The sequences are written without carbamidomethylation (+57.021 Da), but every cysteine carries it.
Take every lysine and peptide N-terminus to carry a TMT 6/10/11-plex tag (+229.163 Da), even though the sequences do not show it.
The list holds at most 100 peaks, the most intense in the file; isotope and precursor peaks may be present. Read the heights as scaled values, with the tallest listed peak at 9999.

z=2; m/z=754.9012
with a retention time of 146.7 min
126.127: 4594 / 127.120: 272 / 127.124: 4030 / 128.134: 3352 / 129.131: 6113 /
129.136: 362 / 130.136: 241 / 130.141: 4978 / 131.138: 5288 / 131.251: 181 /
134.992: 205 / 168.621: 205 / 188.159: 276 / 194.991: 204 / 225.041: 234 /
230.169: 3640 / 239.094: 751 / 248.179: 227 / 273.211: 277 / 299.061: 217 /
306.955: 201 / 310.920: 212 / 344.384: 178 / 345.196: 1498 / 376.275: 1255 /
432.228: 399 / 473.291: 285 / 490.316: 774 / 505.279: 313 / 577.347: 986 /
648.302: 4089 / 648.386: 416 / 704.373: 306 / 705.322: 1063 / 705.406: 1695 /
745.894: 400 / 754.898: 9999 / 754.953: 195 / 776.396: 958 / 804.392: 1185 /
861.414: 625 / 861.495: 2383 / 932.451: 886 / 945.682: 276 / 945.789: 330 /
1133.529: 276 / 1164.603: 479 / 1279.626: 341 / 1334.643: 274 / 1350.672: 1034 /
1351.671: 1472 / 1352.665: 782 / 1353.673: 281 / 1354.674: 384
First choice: DSTDGVGASNK (high)
Modifications: only the fixed ones | Calculated mass: 1507.7884 Da | Precursor mass error: -0.4 ppm | Backbone bonds with an ion: 9 of 10 | Protein's organism: Chlamydomonas reinhardtii | Precursor neutral mass: 1507.788 Da | Residues the ladder does not order: T3-D4
What each peak is: {"126.127": "reporter ion", "127.120": "reporter ion", "127.124": "reporter ion", "128.134": "reporter ion", "129.131": "reporter ion", "129.136": "reporter ion", "130.136": "reporter ion", "130.141": "reporter ion", "131.138": "reporter ion", "230.169": "tag ion", "345.196": "b1", "376.275": "y1", "432.228": "b2", "473.291": "y2-NH3", "490.316": "y2", "505.279": "a3", "577.347": "y3", "648.302": "b4", "648.386": "y4", "705.322": "b5", "705.406": "y5", "745.894": "precursor-H2O²⁺", "754.898": "precursor²⁺", "776.396": "a6", "804.392": "b6", "861.414": "b7", "861.495": "y7", "932.451": "b8", "1133.529": "b10", "1164.603": "y10"}

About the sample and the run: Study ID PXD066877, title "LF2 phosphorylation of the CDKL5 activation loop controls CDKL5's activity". Species of origin: Chlamydomonas reinhardtii. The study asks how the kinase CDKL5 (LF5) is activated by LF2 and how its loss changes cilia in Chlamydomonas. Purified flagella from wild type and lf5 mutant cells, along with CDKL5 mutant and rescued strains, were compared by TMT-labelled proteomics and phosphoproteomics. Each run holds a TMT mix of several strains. For digestion, trypsin was used. Fragmentation: HCD.